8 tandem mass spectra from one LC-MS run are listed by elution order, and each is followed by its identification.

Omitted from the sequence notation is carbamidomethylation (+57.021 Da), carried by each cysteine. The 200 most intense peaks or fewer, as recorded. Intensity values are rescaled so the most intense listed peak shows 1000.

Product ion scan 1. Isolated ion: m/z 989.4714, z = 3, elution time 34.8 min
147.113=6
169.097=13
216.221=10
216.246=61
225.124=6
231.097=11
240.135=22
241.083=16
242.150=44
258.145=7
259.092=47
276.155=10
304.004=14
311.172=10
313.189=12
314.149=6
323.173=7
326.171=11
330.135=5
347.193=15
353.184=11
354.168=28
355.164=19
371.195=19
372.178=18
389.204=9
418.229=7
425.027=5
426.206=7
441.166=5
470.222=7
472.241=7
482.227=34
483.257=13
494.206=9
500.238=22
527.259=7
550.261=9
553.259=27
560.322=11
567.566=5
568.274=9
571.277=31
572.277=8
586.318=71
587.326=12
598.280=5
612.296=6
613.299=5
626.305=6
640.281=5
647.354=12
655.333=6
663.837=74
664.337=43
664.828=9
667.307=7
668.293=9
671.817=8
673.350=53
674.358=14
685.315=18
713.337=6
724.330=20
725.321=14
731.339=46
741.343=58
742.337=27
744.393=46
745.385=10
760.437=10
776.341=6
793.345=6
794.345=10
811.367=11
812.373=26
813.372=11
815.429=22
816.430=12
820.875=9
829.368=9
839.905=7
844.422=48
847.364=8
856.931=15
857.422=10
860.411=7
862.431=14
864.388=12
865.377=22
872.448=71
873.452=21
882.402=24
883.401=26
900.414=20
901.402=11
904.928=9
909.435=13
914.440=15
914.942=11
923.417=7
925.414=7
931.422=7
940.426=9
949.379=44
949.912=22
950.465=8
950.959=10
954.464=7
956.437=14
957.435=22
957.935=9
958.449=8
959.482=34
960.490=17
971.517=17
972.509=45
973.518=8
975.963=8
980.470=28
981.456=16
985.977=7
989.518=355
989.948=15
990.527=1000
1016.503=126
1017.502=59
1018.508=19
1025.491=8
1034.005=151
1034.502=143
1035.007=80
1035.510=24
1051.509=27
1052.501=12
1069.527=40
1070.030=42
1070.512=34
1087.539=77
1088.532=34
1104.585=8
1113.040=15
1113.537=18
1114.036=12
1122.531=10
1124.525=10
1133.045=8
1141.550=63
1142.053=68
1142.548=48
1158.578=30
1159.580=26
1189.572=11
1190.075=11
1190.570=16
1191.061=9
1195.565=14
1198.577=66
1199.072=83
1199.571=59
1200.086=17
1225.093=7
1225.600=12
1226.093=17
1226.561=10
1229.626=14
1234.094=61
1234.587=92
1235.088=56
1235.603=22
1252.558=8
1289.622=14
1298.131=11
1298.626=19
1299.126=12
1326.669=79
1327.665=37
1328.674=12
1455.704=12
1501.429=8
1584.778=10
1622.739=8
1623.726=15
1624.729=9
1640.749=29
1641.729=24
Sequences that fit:
- EELQANGSAPAADKEEPAAAGSGAASPAAAEK	confident, 99%
Modified residues: none; Elemental formula: C122H196N36O50; Matched intensity: 56%; Source protein: Myristoylated alanine-rich C-kinase substrate (MARCKS, P12624)
Assignments:
147.11  y1
169.10  internal-AP
231.10  a2
240.14  internal-APA
241.08  b2-H2O
242.15  internal-LQ
258.15  y2-H2O
259.09  b2
276.16  y2
311.17  internal-APAA
313.19  internal-LQA
314.15  internal-QAN
347.19  y3
353.18  internal-ELQ-H2O
354.17  b3-H2O
355.16  internal-PAAD
371.20  internal-ELQ
372.18  b3
418.23  y4
472.24  y5-NH3
482.23  b4-H2O
483.26  internal-PAADK
500.24  b4
553.26  b5-H2O
571.28  b5
572.28  b5 isotope
586.32  y6
587.33  y6 isotope
612.30  internal-PAADKE
655.33  y7-H2O
663.84  y16++
664.34  y16++ isotope
667.31  b6-H2O
668.29  b6-NH3
673.35  y7
674.36  y7 isotope
685.32  b6
724.33  b7-H2O
725.32  b7-NH3
742.34  b7
744.39  y8
811.37  b8-H2O
812.37  b16-NH3++
815.43  y9
816.43  y9 isotope
820.88  b16++
829.37  b8
856.93  y19++
872.45  y10
873.45  y10 isotope
882.40  b9-H2O
883.40  b9-H2O isotope
900.41  b9
904.93  b18++
914.44  y20++
914.94  y20++ isotope
931.42  b19-H2O++
940.43  b19++
959.48  y11
960.49  y11 isotope
975.96  b20++
1016.50  y12
1017.50  y12 isotope
1018.51  y12 2nd isotope
1025.49  y23-NH3++
1034.01  y23++
1034.50  y23++ isotope
1035.01  y23++ 2nd isotope
1035.51  y23++ 3rd isotope
1069.53  y24++
1070.03  y24++ isotope
1070.51  y13-NH3
1087.54  y13
1113.04  y25++
1113.54  y25++ isotope
1114.04  y25++ 2nd isotope
1133.05  y26-NH3++
1141.55  y26++
1142.05  y26++ isotope
1142.55  y26++ 2nd isotope
1158.58  y14
1159.58  y14 isotope
1189.57  y27-H2O++
1190.08  y27-H2O++ isotope
1190.57  y27-H2O++ 2nd isotope
1198.58  y27++
1199.07  y27++ isotope
1199.57  y27++ 2nd isotope
1225.09  y28-H2O++
1225.60  y28-H2O++ isotope
1226.09  y28-H2O++ 2nd isotope
1229.63  y15
1234.09  y28++
1234.59  y28++ isotope
1235.09  y28++ 2nd isotope
1289.62  y29-NH3++
1298.13  y29++
1298.63  y29++ isotope
1299.13  y29++ 2nd isotope
1326.67  y16
1327.67  y16 isotope
1328.67  y16 2nd isotope
1455.70  y17
1584.78  y18
1622.74  b16-H2O
1623.73  b16-NH3
1624.73  b16-NH3 isotope
1640.75  b16

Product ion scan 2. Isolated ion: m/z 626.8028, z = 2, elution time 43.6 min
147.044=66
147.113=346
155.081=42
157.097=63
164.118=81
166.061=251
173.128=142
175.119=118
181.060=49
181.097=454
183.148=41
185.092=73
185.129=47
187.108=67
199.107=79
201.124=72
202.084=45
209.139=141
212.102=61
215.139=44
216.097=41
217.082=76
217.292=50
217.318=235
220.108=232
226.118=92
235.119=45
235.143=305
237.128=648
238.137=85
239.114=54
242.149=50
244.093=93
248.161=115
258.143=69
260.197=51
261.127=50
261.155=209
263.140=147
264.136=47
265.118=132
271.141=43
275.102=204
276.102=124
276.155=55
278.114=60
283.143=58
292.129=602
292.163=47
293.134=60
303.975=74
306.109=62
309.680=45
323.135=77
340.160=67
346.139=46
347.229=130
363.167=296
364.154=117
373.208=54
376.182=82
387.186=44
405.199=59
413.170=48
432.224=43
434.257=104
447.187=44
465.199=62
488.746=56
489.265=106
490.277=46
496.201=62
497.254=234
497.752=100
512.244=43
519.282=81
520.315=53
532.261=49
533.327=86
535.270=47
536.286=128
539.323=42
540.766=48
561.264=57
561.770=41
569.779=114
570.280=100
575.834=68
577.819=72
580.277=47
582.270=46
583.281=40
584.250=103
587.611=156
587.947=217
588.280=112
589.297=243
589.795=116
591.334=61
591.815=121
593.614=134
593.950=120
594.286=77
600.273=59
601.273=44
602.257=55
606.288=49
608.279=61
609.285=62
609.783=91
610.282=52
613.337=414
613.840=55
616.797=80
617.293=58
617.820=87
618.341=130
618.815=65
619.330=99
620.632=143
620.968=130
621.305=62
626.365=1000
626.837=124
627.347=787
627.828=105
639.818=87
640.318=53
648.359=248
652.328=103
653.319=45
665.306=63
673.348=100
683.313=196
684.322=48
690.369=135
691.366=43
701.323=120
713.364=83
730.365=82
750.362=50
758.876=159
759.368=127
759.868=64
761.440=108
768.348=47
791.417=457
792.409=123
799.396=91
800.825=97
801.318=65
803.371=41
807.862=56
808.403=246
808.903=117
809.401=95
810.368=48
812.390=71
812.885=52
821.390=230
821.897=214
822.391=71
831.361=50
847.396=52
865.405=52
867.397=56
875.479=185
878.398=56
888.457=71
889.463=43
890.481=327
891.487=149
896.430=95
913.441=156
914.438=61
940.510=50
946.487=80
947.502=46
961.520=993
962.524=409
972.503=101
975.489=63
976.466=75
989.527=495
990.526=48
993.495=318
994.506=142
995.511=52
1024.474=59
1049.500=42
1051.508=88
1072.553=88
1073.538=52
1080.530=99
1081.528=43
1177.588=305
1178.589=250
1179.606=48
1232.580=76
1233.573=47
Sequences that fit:
- NPQNFYLDNK	probable, 90%
Modified residues: none; Elemental formula: C56H81N15O18; Matched intensity: 8%; Source protein: Amyloid beta A4 precursor protein-binding family B member 1-interacting protein (APBB1IP, Q3MHM0)
Assignments:
147.11  y1
212.10  b2
261.16  y2
323.14  b3-NH3
340.16  b3
376.18  y3
489.27  y4
512.24  y8-H2O++
561.26  y9-NH3++
561.77  y9-NH3++ isotope
569.78  y9++
570.28  y9++ isotope
584.25  b5-NH3
652.33  y5
799.40  y6
913.44  y7
914.44  y7 isotope
1024.47  y8-NH3
Probable second peptide in the scan: VHTDFTPSPYDRDSLK [z=3] - y2 260.20, y3 347.23, b5 600.27, b6 701.32, y8 993.50, y9 1080.53, y10 1177.59

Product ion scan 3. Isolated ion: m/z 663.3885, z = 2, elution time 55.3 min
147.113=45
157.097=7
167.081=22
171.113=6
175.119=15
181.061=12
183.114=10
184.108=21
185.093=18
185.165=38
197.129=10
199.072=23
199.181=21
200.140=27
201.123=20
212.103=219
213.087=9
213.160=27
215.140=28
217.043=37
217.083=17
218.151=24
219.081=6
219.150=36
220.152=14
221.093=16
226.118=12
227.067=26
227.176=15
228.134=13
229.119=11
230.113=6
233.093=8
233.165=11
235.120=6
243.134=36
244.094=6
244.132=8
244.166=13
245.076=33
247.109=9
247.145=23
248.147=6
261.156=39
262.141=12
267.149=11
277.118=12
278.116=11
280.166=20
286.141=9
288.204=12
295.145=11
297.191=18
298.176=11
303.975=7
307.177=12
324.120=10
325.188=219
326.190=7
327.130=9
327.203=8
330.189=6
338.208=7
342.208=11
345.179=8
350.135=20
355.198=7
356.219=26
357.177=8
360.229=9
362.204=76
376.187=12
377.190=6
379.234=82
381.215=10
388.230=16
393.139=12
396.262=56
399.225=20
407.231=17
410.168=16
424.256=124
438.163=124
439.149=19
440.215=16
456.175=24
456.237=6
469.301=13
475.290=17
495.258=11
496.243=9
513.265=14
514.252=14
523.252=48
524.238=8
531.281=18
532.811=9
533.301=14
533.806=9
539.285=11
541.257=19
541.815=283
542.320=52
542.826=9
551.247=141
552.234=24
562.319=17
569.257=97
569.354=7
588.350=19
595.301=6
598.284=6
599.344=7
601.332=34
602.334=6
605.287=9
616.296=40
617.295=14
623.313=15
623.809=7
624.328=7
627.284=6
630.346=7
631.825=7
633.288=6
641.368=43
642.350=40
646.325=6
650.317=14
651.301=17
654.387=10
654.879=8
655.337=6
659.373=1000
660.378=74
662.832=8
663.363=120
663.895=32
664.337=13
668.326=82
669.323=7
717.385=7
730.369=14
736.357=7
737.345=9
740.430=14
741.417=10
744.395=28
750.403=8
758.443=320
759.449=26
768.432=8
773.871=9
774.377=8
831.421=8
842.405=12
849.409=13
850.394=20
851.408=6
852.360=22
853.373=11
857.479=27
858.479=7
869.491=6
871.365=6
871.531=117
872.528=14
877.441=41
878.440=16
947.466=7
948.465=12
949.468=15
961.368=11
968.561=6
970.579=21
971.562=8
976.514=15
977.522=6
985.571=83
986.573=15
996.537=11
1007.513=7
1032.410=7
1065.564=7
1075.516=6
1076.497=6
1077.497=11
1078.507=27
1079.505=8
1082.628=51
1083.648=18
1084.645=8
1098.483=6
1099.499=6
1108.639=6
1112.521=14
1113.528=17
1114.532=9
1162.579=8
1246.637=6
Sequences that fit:
- EIILLKPEGDAK	probable, 90%
Modified residues: none; Elemental formula: C60H104N14O19; Matched intensity: 7%; Source protein: Nesprin-2 (SYNE2, F1MF78)
Assignments:
147.11  y1
200.14  y2-H2O
201.12  y2-NH3
215.14  a2
218.15  y2
243.13  b2
338.21  b3-H2O
356.22  b3
469.30  b4
598.28  y6-H2O
616.30  y6
617.30  y6 isotope
654.39  prec-H2O++
654.88  prec-NH3++
744.40  y7
857.48  y8
858.48  y8 isotope
970.58  y9
1083.65  y10
1084.65  y10 isotope
1108.64  b10
Probable second peptide in the scan: EDPNLVPSITNK [z=2] - b2 245.08, y2 261.16, y3 362.20, b4 456.18, y4 475.29, y5 562.32, b5 569.26, y6 659.37, b6 668.33, y7 758.44, y8 871.53, y9 985.57, y10 1082.63

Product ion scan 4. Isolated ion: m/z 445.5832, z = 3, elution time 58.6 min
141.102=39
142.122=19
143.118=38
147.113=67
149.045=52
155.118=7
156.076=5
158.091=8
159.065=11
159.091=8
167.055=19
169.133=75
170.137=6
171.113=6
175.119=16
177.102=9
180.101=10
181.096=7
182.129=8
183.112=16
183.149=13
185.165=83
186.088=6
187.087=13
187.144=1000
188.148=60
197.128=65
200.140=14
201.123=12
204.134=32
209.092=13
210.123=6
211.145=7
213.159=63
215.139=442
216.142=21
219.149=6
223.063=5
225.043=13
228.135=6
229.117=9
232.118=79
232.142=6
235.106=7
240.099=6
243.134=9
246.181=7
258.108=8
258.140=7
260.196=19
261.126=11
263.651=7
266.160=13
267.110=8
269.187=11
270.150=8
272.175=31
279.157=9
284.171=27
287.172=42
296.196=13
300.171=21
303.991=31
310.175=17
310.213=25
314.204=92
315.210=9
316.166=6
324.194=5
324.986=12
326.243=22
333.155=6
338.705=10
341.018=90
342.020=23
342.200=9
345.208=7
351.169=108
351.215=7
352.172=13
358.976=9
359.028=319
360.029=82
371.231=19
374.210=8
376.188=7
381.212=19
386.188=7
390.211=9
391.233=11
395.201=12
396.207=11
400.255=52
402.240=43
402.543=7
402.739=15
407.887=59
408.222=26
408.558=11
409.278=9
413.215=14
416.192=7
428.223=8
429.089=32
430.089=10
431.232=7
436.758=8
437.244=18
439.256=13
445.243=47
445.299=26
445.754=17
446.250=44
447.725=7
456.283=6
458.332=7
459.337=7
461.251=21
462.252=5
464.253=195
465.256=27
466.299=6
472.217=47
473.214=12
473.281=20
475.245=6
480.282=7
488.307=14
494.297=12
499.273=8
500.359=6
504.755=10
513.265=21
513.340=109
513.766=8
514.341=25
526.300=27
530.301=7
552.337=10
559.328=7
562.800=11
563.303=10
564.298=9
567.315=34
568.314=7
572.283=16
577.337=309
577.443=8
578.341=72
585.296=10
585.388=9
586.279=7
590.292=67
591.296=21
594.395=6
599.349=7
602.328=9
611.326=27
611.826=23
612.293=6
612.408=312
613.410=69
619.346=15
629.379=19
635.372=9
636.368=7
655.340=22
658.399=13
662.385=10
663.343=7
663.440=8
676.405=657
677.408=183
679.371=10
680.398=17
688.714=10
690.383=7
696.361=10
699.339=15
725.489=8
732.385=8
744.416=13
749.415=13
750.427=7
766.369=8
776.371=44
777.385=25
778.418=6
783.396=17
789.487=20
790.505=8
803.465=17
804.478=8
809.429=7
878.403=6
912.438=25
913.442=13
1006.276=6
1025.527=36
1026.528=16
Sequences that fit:
- LPVLEQELEHK	probable, 90%
Modified residues: none; Elemental formula: C60H99N15O19; Matched intensity: 9%; Source protein: TP53-binding protein 1 (TP53BP1, E1BDS6)
Assignments:
147.11  y1
183.15  a2
211.15  b2
263.65  y4++
266.16  y2-H2O
284.17  y2
310.21  b3
395.20  y3-H2O
407.89  y10+++
408.22  y10+++ isotope
408.56  y10+++ 2nd isotope
413.22  y3
447.73  y7-H2O++
504.76  y8-NH3++
513.27  y8++
513.77  y8++ isotope
526.30  y4
552.34  b5
562.80  y9++
563.30  y9++ isotope
602.33  y10-H2O++
611.33  y10++
611.83  y10++ isotope
655.34  y5
662.39  b6-H2O
680.40  b6
766.37  y6-NH3
783.40  y6
809.43  b7
912.44  y7
913.44  y7 isotope
1025.53  y8
1026.53  y8 isotope
Probable second peptide in the scan: TLVLLM[+15.9949]GK [z=2] - y2 204.13, b2 215.14, y3 351.17, y4 464.25, y5 577.34, y6 676.41, y7 789.49

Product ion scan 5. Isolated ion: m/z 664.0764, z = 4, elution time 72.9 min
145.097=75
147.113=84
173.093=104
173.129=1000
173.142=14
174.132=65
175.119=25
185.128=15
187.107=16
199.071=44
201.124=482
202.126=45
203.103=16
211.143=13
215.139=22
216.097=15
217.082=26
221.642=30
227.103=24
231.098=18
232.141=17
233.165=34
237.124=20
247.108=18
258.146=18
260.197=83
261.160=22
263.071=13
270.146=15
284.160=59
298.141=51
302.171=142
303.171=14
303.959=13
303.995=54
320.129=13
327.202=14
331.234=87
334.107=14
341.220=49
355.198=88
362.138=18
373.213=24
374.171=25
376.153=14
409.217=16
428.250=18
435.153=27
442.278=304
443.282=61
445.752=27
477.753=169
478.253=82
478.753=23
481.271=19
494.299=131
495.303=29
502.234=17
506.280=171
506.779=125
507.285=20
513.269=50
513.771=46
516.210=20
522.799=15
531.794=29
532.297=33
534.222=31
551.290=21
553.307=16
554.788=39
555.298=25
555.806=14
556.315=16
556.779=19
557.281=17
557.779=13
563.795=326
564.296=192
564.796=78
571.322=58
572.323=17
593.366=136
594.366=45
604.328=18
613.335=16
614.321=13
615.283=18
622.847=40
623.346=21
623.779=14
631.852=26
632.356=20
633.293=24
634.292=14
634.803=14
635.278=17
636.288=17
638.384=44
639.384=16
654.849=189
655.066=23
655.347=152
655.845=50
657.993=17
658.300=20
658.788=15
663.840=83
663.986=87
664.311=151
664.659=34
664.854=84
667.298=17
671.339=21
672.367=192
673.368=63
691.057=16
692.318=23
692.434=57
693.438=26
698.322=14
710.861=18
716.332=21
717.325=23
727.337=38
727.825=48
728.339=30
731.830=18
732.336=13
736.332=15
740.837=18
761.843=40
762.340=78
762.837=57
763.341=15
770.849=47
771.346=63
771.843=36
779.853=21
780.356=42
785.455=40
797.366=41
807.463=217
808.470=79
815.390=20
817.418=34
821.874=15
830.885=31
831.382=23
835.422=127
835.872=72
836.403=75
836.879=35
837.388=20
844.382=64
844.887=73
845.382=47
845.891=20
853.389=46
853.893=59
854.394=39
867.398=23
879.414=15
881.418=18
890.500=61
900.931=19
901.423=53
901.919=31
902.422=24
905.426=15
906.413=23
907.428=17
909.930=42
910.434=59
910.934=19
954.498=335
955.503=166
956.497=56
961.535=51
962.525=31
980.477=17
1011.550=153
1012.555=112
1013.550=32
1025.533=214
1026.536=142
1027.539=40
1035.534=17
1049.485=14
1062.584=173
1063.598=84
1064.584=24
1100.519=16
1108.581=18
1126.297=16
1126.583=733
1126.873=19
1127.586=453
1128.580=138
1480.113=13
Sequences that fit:
- QPHFGGEVAPHQDASFLYTEPLGR	probable, 90%
Modified residues: none; Elemental formula: C120H173N33O36; Matched intensity: 15%; Source protein: Phytanoyl-CoA dioxygenase domain-containing protein 1 (PHYHD1, Q0IIB1)
Assignments:
175.12  y1
221.64  y4++
232.14  y2
409.22  y7-H2O++
442.28  y4
443.28  y4 isotope
502.23  b10-NH3++
553.31  y5-H2O
571.32  y5
572.32  y5 isotope
672.37  y6
673.37  y6 isotope
727.34  b14-H2O++
727.83  b14-NH3++
736.33  b14++
770.85  b15-H2O++
771.35  b15-NH3++
771.84  b15-NH3++ isotope
779.85  b15++
835.42  y7
844.38  b16-H2O++
844.89  b16-NH3++
845.38  b16-NH3++ isotope
845.89  b16-NH3++ 2nd isotope
853.39  b16++
853.89  b16++ isotope
854.39  b16++ 2nd isotope
900.93  b17-H2O++
901.42  b17-NH3++
901.92  b17-NH3++ isotope
902.42  b17-NH3++ 2nd isotope
905.43  b9-H2O
906.41  b9-NH3
909.93  b17++
910.43  b17++ isotope
910.93  b17++ 2nd isotope
Probable second peptide in the scan: TVTAM[+15.9949]DVVYALK [z=2] - y1 147.11, b2 201.12, y2 260.20, b3 302.17, y3 331.23, y4 494.30, y5 593.37, y6 692.43, y7 807.46, y8 954.50, y9 1025.53, y10 1126.58

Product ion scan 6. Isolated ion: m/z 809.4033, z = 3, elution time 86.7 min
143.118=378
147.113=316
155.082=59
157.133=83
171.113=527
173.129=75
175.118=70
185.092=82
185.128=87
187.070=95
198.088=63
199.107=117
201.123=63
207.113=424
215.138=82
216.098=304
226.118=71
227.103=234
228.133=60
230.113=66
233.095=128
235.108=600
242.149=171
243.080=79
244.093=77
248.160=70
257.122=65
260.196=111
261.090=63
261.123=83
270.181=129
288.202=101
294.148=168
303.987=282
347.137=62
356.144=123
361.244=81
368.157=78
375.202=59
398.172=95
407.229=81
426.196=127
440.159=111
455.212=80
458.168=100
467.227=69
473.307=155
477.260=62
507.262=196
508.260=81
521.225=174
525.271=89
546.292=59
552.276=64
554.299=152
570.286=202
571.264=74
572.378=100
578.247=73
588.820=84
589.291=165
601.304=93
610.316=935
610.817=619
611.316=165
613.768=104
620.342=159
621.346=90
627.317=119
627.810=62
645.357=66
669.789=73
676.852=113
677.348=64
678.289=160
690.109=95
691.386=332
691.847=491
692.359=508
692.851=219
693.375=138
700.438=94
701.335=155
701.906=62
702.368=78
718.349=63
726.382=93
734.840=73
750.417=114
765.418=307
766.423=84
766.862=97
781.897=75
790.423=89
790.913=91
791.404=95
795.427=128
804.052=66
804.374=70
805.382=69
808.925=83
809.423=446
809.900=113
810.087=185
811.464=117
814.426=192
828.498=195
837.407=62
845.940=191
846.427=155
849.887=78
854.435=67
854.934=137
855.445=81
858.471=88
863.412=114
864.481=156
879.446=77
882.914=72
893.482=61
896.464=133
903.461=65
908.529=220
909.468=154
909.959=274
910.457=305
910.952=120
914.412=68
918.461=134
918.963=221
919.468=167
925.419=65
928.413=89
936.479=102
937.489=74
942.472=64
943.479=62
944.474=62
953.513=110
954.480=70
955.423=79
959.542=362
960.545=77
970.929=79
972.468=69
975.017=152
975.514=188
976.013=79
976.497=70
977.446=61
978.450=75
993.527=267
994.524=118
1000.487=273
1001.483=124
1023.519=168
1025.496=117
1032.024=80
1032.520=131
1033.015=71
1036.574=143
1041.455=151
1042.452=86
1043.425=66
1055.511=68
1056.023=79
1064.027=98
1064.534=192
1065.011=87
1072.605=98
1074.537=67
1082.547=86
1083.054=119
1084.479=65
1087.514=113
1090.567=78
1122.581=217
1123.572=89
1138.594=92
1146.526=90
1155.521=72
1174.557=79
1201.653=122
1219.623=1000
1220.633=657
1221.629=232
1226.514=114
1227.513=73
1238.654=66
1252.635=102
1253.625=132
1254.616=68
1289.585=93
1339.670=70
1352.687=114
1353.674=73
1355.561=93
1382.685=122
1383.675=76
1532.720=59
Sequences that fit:
- GLEPERIIGATDSSGELM[+15.9949]FLM[+15.9949]K	confident, 99%
Modified residues: oxidation on M18 and oxidation on M21; Elemental formula: C104H172N26O36S2; Matched intensity: 17%
Assignments:
143.12  a2
147.11  y1
171.11  b2
294.15  y2
407.23  y3
554.30  y4
701.34  y5
750.42  y6-CH4SO
795.43  b7
814.43  y6
854.44  b17-H2O++
854.93  b17-NH3++
908.53  b8
936.48  y8-CH4SO
937.49  y8-CH4SO isotope
942.47  y17-NH3++
1000.49  y8
1001.48  y8 isotope
1023.52  y9-CH4SO
1032.02  y19-CH4SO++
1032.52  y19-CH4SO++ isotope
1033.02  y19-CH4SO++ 2nd isotope
1036.57  b10
1055.51  y19-NH3++
1064.03  y19++
1064.53  y19++ isotope
1087.51  y9
1174.56  y10
1252.64  b12
1289.59  y11
1339.67  b13
Probable second peptide in the scan: SFYPEEVSSMVLTK [z=2] - b2 235.11, y2 248.16, y3 361.24, b3 398.17, y7 765.42, y8 864.48, y9 993.53, y11 1219.62, y12 1382.69

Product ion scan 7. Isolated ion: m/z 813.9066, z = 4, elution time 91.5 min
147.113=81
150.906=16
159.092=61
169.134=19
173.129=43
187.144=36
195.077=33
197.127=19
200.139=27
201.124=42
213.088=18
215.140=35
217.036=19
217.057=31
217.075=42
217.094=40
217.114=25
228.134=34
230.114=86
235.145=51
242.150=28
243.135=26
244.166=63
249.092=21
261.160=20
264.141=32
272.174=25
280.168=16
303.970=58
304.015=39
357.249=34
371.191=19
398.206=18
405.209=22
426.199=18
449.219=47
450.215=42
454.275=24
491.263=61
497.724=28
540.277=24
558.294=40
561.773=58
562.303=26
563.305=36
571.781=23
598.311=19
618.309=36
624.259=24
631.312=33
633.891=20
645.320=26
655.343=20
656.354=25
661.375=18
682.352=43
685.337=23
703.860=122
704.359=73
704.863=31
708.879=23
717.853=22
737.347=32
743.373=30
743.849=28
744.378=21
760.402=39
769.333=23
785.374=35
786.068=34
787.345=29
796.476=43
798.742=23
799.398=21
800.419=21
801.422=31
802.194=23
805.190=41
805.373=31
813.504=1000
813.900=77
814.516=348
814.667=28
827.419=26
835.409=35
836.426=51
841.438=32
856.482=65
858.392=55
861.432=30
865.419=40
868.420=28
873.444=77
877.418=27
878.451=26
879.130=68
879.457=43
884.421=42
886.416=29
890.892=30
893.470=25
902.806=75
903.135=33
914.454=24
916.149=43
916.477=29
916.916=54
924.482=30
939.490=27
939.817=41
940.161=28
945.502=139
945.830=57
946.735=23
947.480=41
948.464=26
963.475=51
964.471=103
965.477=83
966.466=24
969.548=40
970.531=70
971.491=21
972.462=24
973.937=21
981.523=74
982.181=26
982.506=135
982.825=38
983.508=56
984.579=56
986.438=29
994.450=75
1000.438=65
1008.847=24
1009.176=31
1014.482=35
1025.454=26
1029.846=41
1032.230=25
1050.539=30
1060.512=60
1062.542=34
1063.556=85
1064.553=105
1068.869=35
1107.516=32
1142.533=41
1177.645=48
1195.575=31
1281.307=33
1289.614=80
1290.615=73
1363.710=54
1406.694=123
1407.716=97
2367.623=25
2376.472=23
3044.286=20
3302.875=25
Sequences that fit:
- TQGEDVRVEGAFPVTM[+15.9949]LPGDGVGPELMHAVK	probable, 90%
Modified residues: oxidation on M16; Elemental formula: C141H226N38O46S2; Matched intensity: 21%; Source protein: Isocitrate dehydrogenase [NAD] subunit beta, mitochondrial (IDH3B, O77784)
Assignments:
147.11  y1
213.09  b2-NH3
230.11  b2
426.20  internal-PGDGV
454.28  y4
491.26  y9++
558.29  internal-PVTM[+15.9949]L
571.78  b11++
618.31  y12-NH3++
645.32  b12++
655.34  y13++
703.86  y14++
704.36  y14++ isotope
704.86  y14++ 2nd isotope
743.37  b14++
760.40  y15++
785.37  b15-NH3++
868.42  b8-NH3
963.48  b18-H2O++
981.52  y9
982.51  y19++
1014.48  b9
1063.56  y10-NH3
1064.55  y10-NH3 isotope
1142.53  b11
1289.61  b12
1290.62  b12 isotope
1406.69  y14
Probable second peptide in the scan: YVWLVYEQEGPLK [z=2] - y3 357.25, b3 449.22, b4 562.30, b5 661.38, y7 800.42, y9 1062.54

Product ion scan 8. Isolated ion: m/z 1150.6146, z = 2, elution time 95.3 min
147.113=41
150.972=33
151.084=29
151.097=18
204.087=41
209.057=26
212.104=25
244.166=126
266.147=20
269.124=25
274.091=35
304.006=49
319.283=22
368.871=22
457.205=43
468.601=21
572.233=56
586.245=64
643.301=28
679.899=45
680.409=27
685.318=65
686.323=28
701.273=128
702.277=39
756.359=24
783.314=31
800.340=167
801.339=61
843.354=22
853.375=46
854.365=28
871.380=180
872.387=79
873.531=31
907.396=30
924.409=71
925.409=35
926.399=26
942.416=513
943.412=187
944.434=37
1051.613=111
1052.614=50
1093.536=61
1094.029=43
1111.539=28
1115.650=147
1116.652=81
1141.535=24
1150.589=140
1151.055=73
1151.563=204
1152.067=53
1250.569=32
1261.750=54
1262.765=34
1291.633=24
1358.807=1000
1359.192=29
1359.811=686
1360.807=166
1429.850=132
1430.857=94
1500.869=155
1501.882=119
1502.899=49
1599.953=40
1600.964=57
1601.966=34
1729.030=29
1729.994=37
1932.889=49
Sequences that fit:
- DPSSGQEVAAPPLPQLQVLEPK	probable, 90%
Modified residues: none; Elemental formula: C102H166N26O34; Matched intensity: 72%; Source protein: Apoptotic chromatin condensation inducer 1 (ACIN1, A0ABI0NNR2)
Assignments:
147.11  y1
244.17  y2
266.15  internal-APP
457.21  internal-PSSGQ
572.23  b6
586.25  internal-PSSGQE
679.90  y12++
701.27  b7
702.28  b7 isotope
783.31  b8-NH3
800.34  b8
801.34  b8 isotope
853.38  b9-H2O
871.38  b9
872.39  b9 isotope
924.41  b10-H2O
925.41  b10-H2O isotope
942.42  b10
943.41  b10 isotope
1051.61  y9
1052.61  y9 isotope
1261.75  y11
1358.81  y12
1359.81  y12 isotope
1360.81  y12 2nd isotope
1429.85  y13
1430.86  y13 isotope
1500.87  y14
1501.88  y14 isotope
1599.95  y15
1600.96  y15 isotope
1601.97  y15 2nd isotope

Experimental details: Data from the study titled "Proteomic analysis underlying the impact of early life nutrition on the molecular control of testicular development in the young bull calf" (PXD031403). The origin of the sample is Bos taurus. Sample conditions: material: testes parenchyma. enzyme=trypsin. The fragmentation method was HCD, and the measurements were made on Q Exactive.